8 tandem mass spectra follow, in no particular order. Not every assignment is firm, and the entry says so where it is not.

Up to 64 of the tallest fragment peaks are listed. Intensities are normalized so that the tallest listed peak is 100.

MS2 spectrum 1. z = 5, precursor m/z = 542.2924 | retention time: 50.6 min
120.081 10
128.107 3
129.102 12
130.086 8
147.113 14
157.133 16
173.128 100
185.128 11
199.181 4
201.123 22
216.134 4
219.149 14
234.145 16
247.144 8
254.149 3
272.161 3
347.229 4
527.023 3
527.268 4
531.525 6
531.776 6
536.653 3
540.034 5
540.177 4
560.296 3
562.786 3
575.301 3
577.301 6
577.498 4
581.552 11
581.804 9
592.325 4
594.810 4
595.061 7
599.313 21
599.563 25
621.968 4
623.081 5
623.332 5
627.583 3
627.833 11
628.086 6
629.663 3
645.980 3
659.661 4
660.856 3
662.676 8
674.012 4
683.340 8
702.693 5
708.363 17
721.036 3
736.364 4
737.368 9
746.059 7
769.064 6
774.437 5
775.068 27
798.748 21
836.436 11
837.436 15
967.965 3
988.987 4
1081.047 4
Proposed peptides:
  SLLASLHTSRSAYHSH[+57.0215]KDQALLSK (low)
  SLLASLHTSRSAYHSHK[+57.0215]DQALLSK (very low)
  SLLASLHTSRSAYH[+57.0215]SHKDQALLSK (very low)
Localization is not certain.
Precursor neutral mass: 2706.426 Da
Annotation for the leading candidate:
120.081 10 n/a
128.107 3 n/a
129.102 12 y1-H2O
130.086 8 y1-NH3
147.113 14 y1
157.133 16 internal-LA-CO
173.128 100 a2
185.128 11 internal-LA
199.181 4 n/a
201.123 22 b2
216.134 4 y2-H2O
219.149 14 n/a
234.145 16 y2
247.144 8 n/a
254.149 3 internal-LAS-H2O
272.161 3 internal-LAS
347.229 4 y3
527.023 3 n/a
527.268 4 n/a
531.525 6 n/a
531.776 6 n/a
536.653 3 n/a
540.034 5 n/a
540.177 4 n/a
560.296 3 n/a
562.786 3 n/a
575.301 3 n/a
577.301 6 n/a
577.498 4 n/a
581.552 11 n/a
581.804 9 n/a
592.325 4 y10^2
594.810 4 n/a
595.061 7 n/a
599.313 21 n/a
599.563 25 n/a
621.968 4 n/a
623.081 5 n/a
623.332 5 n/a
627.583 3 n/a
627.833 11 n/a
628.086 6 n/a
629.663 3 n/a
645.980 3 n/a
659.661 4 n/a
660.856 3 y11^2
662.676 8 y17^3
674.012 4 n/a
683.340 8 n/a
702.693 5 n/a
708.363 17 y18^3
721.036 3 n/a
736.364 4 n/a
737.368 9 n/a
746.059 7 y19^3
769.064 6 n/a
774.437 5 y7
775.068 27 y20^3
798.748 21 y21^3
836.436 11 y22^3
837.436 15 n/a
967.965 3 n/a
988.987 4 n/a
1081.047 4 n/a

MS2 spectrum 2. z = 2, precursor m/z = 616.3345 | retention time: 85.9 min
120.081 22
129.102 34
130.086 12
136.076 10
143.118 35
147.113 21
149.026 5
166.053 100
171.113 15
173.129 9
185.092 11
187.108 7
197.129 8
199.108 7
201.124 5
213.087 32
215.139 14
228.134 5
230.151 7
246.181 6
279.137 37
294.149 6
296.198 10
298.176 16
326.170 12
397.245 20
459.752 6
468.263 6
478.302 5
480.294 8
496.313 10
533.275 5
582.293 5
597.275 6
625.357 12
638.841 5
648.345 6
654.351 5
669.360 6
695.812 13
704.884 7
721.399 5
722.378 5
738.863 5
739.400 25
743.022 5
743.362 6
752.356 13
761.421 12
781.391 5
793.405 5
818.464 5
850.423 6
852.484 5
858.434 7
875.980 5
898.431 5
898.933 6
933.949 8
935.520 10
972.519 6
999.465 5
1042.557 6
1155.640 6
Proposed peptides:
  TPVVVENITLM[+15.9949] (high)
Precursor neutral mass: 1230.654 Da
Stretches of unproven order: T1-P2
Annotation:
120.081 22 n/a
129.102 34 n/a
130.086 12 n/a
136.076 10 n/a
143.118 35 n/a
147.113 21 n/a
149.026 5 n/a
166.053 100 y1
171.113 15 a2
173.129 9 n/a
185.092 11 n/a
187.108 7 n/a
197.129 8 n/a
199.108 7 b2
201.124 5 n/a
213.087 32 n/a
215.139 14 y2-CH4SO
228.134 5 n/a
230.151 7 n/a
246.181 6 n/a
279.137 37 y2
294.149 6 n/a
296.198 10 internal-PVV
298.176 16 b3
326.170 12 n/a
397.245 20 b4
459.752 6 n/a
468.263 6 n/a
478.302 5 b5-H2O
480.294 8 n/a
496.313 10 b5
533.275 5 n/a
582.293 5 n/a
597.275 6 n/a
625.357 12 b6
638.841 5 n/a
648.345 6 n/a
654.351 5 n/a
669.360 6 n/a
695.812 13 n/a
704.884 7 n/a
721.399 5 n/a
722.378 5 b7-NH3
738.863 5 n/a
739.400 25 b7
743.022 5 n/a
743.362 6 n/a
752.356 13 n/a
761.421 12 n/a
781.391 5 n/a
793.405 5 n/a
818.464 5 n/a
850.423 6 n/a
852.484 5 b8
858.434 7 n/a
875.980 5 n/a
898.431 5 n/a
898.933 6 n/a
933.949 8 n/a
935.520 10 b9-H2O
972.519 6 n/a
999.465 5 n/a
1042.557 6 n/a
1155.640 6 n/a

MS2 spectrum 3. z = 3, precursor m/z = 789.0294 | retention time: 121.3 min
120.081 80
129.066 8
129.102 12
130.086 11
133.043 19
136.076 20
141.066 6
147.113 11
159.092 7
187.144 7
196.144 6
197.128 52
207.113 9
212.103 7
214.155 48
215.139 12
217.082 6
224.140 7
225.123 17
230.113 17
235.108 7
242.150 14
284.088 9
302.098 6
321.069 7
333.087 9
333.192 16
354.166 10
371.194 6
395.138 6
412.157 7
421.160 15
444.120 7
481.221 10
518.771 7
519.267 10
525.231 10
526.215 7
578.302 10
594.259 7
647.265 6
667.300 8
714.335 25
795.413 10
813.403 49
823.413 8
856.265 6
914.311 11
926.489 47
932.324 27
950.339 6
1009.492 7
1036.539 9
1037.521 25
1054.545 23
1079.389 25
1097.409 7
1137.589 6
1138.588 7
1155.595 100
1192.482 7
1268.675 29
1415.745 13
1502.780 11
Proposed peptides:
  QLEGDC[+57.0215]C[+57.0215]SFITQLVN[-17.0265]HFWK (medium)
Precursor neutral mass: 2364.066 Da
Annotation:
120.081 80 imm F
129.066 8 n/a
129.102 12 y1-H2O
130.086 11 y1-NH3
133.043 19 imm C(cam)
136.076 20 n/a
141.066 6 n/a
147.113 11 y1
159.092 7 imm W
187.144 7 internal-IT-CO
196.144 6 n/a
197.128 52 internal-IT-H2O
207.113 9 internal-SF-CO
212.103 7 internal-TQ-H2O
214.155 48 a2
215.139 12 internal-IT
217.082 6 n/a
224.140 7 b2-H2O
225.123 17 b2-NH3
230.113 17 internal-TQ
235.108 7 internal-SF
242.150 14 b2
284.088 9 internal-EGD-H2O
302.098 6 internal-EGD
321.069 7 internal-C[+57.0215]C[+57.0215]
333.087 9 internal-GDC[+57.0215]
333.192 16 y2
354.166 10 b3-NH3
371.194 6 b3
395.138 6 internal-C[+57.0215]SF
412.157 7 n/a
421.160 15 n/a
444.120 7 n/a
481.221 10 internal-VN[-17.0265]HF
518.771 7 n/a
519.267 10 y8-NH3^2
525.231 10 b5-H2O
526.215 7 b5-NH3
578.302 10 y9^2
594.259 7 n/a
647.265 6 n/a
667.300 8 n/a
714.335 25 y5
795.413 10 n/a
813.403 49 y6
823.413 8 n/a
856.265 6 n/a
914.311 11 n/a
926.489 47 y7
932.324 27 b8-H2O
950.339 6 b8
1009.492 7 n/a
1036.539 9 n/a
1037.521 25 y8-NH3
1054.545 23 y8
1079.389 25 b9-H2O
1097.409 7 b9
1137.589 6 y9-H2O
1138.588 7 y9-H2O iso1
1155.595 100 y9
1192.482 7 b10-H2O
1268.675 29 y10
1415.745 13 y11
1502.780 11 y12

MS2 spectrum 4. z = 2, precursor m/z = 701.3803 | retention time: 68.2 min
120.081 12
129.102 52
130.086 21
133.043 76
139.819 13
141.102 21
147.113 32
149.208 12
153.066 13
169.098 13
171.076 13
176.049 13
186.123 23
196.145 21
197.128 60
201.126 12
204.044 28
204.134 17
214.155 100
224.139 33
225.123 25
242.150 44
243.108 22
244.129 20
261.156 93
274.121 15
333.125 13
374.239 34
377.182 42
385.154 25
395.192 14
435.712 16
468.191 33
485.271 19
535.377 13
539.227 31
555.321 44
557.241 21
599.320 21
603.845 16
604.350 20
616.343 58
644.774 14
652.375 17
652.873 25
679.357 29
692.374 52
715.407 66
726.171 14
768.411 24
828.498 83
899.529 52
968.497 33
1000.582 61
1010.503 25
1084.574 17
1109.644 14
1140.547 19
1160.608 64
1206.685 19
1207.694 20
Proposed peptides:
  QLC[+57.0215]TALVNQLNK (high)
Precursor neutral mass: 1400.746 Da
Stretches of unproven order: Q1-L2, N8-Q9
Annotation:
120.081 12 n/a
129.102 52 y1-H2O
130.086 21 y1-NH3
133.043 76 imm C(cam)
139.819 13 n/a
141.102 21 n/a
147.113 32 y1
149.208 12 n/a
153.066 13 n/a
169.098 13 n/a
171.076 13 n/a
176.049 13 n/a
186.123 23 n/a
196.145 21 n/a
197.128 60 n/a
201.126 12 n/a
204.044 28 n/a
204.134 17 n/a
214.155 100 a2
224.139 33 b2-H2O
225.123 25 b2-NH3
242.150 44 b2
243.108 22 internal-NQ
244.129 20 y2-NH3
261.156 93 y2
274.121 15 internal-LC[+57.0215]
333.125 13 internal-C[+57.0215]TA
374.239 34 y3
377.182 42 n/a
385.154 25 b3-NH3
395.192 14 n/a
435.712 16 n/a
468.191 33 n/a
485.271 19 y4-NH3
535.377 13 n/a
539.227 31 n/a
555.321 44 n/a
557.241 21 b5-NH3
599.320 21 y5-NH3
603.845 16 n/a
604.350 20 n/a
616.343 58 y5
644.774 14 n/a
652.375 17 n/a
652.873 25 n/a
679.357 29 n/a
692.374 52 precursor-H2O^2
715.407 66 y6
726.171 14 n/a
768.411 24 b7-H2O
828.498 83 y7
899.529 52 y8
968.497 33 n/a
1000.582 61 y9
1010.503 25 b9-H2O
1084.574 17 n/a
1109.644 14 n/a
1140.547 19 n/a
1160.608 64 y10
1206.685 19 n/a
1207.694 20 n/a

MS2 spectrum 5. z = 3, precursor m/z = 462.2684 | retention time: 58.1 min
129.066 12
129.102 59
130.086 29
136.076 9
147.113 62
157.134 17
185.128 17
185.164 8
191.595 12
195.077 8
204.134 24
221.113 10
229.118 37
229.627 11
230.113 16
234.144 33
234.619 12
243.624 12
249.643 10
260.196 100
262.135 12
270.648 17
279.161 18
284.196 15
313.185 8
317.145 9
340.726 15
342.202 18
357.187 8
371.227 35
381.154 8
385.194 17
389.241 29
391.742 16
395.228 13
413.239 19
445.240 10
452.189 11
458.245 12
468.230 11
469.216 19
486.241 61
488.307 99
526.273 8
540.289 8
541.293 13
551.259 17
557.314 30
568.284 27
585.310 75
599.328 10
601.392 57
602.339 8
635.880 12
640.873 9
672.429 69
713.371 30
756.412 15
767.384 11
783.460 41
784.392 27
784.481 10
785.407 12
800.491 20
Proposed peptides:
  NNRTVQAIVELK (high)
Precursor neutral mass: 1383.783 Da
Stretches of unproven order: N2-R3
Annotation:
129.066 12 n/a
129.102 59 y1-H2O
130.086 29 y1-NH3
136.076 9 n/a
147.113 62 y1
157.134 17 internal-AI-CO
185.128 17 internal-AI
185.164 8 n/a
191.595 12 n/a
195.077 8 n/a
204.134 24 n/a
221.113 10 n/a
229.118 37 internal-VE
229.627 11 n/a
230.113 16 n/a
234.144 33 n/a
234.619 12 b4-H2O^2
243.624 12 b4^2
249.643 10 n/a
260.196 100 y2
262.135 12 n/a
270.648 17 n/a
279.161 18 n/a
284.196 15 internal-AIV
313.185 8 internal-QAI
317.145 9 n/a
340.726 15 n/a
342.202 18 internal-IVE
357.187 8 b6^2
371.227 35 y3-H2O
381.154 8 n/a
385.194 17 b3
389.241 29 y3
391.742 16 y7-H2O^2
395.228 13 n/a
413.239 19 internal-AIVE
445.240 10 n/a
452.189 11 n/a
458.245 12 a4
468.230 11 b4-H2O
469.216 19 b4-NH3
486.241 61 b4
488.307 99 y4
526.273 8 n/a
540.289 8 n/a
541.293 13 n/a
551.259 17 n/a
557.314 30 a5
568.284 27 b5-NH3
585.310 75 b5
599.328 10 n/a
601.392 57 y5
602.339 8 n/a
635.880 12 y11^2
640.873 9 n/a
672.429 69 y6
713.371 30 b6
756.412 15 n/a
767.384 11 b7-NH3
783.460 41 y7-NH3
784.392 27 n/a
784.481 10 n/a
785.407 12 n/a
800.491 20 y7

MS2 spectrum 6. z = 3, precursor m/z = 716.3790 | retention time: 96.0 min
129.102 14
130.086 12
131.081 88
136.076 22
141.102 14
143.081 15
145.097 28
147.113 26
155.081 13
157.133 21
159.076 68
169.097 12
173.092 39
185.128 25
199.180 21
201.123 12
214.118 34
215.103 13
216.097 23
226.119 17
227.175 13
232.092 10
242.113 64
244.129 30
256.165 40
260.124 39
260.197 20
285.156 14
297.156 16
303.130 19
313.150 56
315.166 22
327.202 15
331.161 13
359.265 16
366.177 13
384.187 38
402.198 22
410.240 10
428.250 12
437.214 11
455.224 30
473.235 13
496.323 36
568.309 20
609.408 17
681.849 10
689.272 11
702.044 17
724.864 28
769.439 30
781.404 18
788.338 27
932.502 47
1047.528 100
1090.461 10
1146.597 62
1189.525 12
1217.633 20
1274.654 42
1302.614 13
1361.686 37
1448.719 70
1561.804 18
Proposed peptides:
  SATAAALLSSGAVDYC[+57.0215]LHVLK (high)
Precursor neutral mass: 2146.115 Da
Stretches of unproven order: S1-A2
Annotation:
129.102 14 y1-H2O
130.086 12 y1-NH3
131.081 88 a2
136.076 22 imm Y
141.102 14 n/a
143.081 15 internal-AA
145.097 28 internal-AT-CO
147.113 26 y1
155.081 13 internal-AT-H2O
157.133 21 internal-AL-CO
159.076 68 b2
169.097 12 n/a
173.092 39 internal-AT
185.128 25 internal-AL
199.180 21 internal-LL-CO
201.123 12 internal-LS
214.118 34 internal-AAA
215.103 13 internal-VD
216.097 23 internal-SGA
226.119 17 internal-ATA-H2O
227.175 13 internal-LL
232.092 10 internal-SSG
242.113 64 b3-H2O
244.129 30 internal-ATA
256.165 40 internal-AAL
260.124 39 b3
260.197 20 y2
285.156 14 n/a
297.156 16 n/a
303.130 19 internal-SSGA
313.150 56 b4-H2O
315.166 22 internal-ATAA
327.202 15 internal-AAAL
331.161 13 b4
359.265 16 y3
366.177 13 n/a
384.187 38 b5-H2O
402.198 22 b5
410.240 10 n/a
428.250 12 n/a
437.214 11 n/a
455.224 30 b6-H2O
473.235 13 b6
496.323 36 y4
568.309 20 b7-H2O
609.408 17 y5
681.849 10 n/a
689.272 11 n/a
702.044 17 n/a
724.864 28 y13^2
769.439 30 y6
781.404 18 y14^2
788.338 27 n/a
932.502 47 y7
1047.528 100 y8
1090.461 10 n/a
1146.597 62 y9
1189.525 12 n/a
1217.633 20 y10
1274.654 42 y11
1302.614 13 n/a
1361.686 37 y12
1448.719 70 y13
1561.804 18 y14

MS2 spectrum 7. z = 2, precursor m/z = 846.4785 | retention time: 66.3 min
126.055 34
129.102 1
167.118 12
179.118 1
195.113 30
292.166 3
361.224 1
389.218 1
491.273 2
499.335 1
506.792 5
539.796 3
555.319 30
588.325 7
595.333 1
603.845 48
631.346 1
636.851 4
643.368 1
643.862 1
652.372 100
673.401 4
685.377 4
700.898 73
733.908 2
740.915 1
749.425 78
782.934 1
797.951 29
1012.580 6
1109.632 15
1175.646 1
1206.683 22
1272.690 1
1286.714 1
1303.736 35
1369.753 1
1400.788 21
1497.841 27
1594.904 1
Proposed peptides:
  PPPPPPPPLESSPRVK (high)
Precursor neutral mass: 1690.942 Da
Stretches of unproven order: P8-E10, P13-K16
Annotation:
126.055 34 n/a
129.102 1 y1-H2O
167.118 12 a2
179.118 1 n/a
195.113 30 b2
292.166 3 b3
361.224 1 a4
389.218 1 b4
491.273 2 n/a
499.335 1 y4
506.792 5 y9^2
539.796 3 n/a
555.319 30 y10^2
588.325 7 n/a
595.333 1 y11-NH3^2
603.845 48 y11^2
631.346 1 internal-PPPPLE
636.851 4 n/a
643.368 1 y12-H2O^2
643.862 1 y12-NH3^2
652.372 100 y12^2
673.401 4 y6
685.377 4 n/a
700.898 73 y13^2
733.908 2 n/a
740.915 1 y14-NH3^2
749.425 78 y14^2
782.934 1 n/a
797.951 29 y15^2
1012.580 6 y9
1109.632 15 y10
1175.646 1 n/a
1206.683 22 y11
1272.690 1 n/a
1286.714 1 y12-NH3
1303.736 35 y12
1369.753 1 n/a
1400.788 21 y13
1497.841 27 y14
1594.904 1 y15

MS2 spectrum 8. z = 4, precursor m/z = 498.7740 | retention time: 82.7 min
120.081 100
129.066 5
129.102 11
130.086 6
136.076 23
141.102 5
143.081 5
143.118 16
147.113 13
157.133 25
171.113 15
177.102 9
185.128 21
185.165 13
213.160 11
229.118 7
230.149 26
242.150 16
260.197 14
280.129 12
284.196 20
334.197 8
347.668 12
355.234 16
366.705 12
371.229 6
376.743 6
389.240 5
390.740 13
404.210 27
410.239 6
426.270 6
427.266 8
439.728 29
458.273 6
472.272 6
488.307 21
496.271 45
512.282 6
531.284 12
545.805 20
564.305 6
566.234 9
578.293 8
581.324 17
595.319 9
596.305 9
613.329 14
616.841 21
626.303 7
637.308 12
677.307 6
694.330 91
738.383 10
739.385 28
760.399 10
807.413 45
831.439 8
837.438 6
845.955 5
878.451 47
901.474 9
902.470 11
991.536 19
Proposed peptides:
  [+57.0215]-EKLQGFAAVLAIGSSRC[+57.0215]K (low)
  EK[+57.0215]LQGFAAVLAIGSSRC[+57.0215]K (very low)
  E[+57.0215]KLQGFAAVLAIGSSRC[+57.0215]K (very low)
Localization is not certain.
Precursor neutral mass: 1991.067 Da
Annotation for the leading candidate:
120.081 100 imm F
129.066 5 n/a
129.102 11 y1-H2O
130.086 6 y1-NH3
136.076 23 n/a
141.102 5 n/a
143.081 5 internal-AA
143.118 16 internal-AV-CO
147.113 13 y1
157.133 25 internal-LA-CO
171.113 15 internal-AV
177.102 9 n/a
185.128 21 internal-LA
185.165 13 internal-VL-CO
213.160 11 internal-VL
229.118 7 n/a
230.149 26 n/a
242.150 16 internal-LQ
260.197 14 n/a
280.129 12 n/a
284.196 20 internal-AVL
334.197 8 n/a
347.668 12 y6^2
355.234 16 internal-AAVL
366.705 12 n/a
371.229 6 n/a
376.743 6 n/a
389.240 5 n/a
390.740 13 n/a
404.210 27 y7^2
410.239 6 b3-H2O
426.270 6 n/a
427.266 8 internal-KLQG
439.728 29 y8^2
458.273 6 n/a
472.272 6 n/a
488.307 21 n/a
496.271 45 y9^2
512.282 6 n/a
531.284 12 n/a
545.805 20 y10^2
564.305 6 n/a
566.234 9 n/a
578.293 8 n/a
581.324 17 y11^2
595.319 9 b5-H2O
596.305 9 b5-NH3
613.329 14 b5
616.841 21 y12^2
626.303 7 n/a
637.308 12 y5
677.307 6 y6-NH3
694.330 91 y6
738.383 10 n/a
739.385 28 n/a
760.399 10 b6
807.413 45 y7
831.439 8 b7
837.438 6 n/a
845.955 5 n/a
878.451 47 y8
901.474 9 n/a
902.470 11 b8
991.536 19 y9

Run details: Digestion: trypsin. These are HCD spectra acquired on Orbitrap Exploris 480.